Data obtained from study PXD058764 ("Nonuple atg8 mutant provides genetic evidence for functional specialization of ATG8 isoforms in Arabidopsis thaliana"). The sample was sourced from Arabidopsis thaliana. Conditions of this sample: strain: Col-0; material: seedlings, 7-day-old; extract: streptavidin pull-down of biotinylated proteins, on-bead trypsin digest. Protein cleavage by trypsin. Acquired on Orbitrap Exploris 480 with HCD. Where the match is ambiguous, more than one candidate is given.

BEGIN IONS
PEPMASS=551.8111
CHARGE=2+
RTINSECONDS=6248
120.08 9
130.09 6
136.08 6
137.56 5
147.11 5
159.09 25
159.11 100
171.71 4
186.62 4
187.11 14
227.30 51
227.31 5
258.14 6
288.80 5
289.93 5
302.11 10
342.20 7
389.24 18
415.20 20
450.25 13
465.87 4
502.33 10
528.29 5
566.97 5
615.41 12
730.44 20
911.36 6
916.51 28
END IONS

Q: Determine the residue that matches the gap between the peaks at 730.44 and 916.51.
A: Peak-to-peak difference 186.07; matches tryptophan (W), residue mass 186.08.

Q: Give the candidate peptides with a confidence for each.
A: SVWDLIIEK
How sure: secure
Other possibilities: n/a

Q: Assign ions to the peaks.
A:
147.11,y(1)
389.24,y(3)
502.33,y(4)
615.41,y(5)
730.44,y(6)
916.51,y(7)
187.11,b(2)
130.09,y(1)-NH3
258.14,y(2)-H2O
450.25,y(7)-NH3++
159.11,a(2)
302.11,internal-WD
342.20,internal-DLI
415.20,internal-WDL
528.29,internal-WDLI
159.09,imm(W)

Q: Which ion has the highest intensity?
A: Identity of m/z 159.11: a(2) - the first 2 residues (SV), charge 1+, minus CO.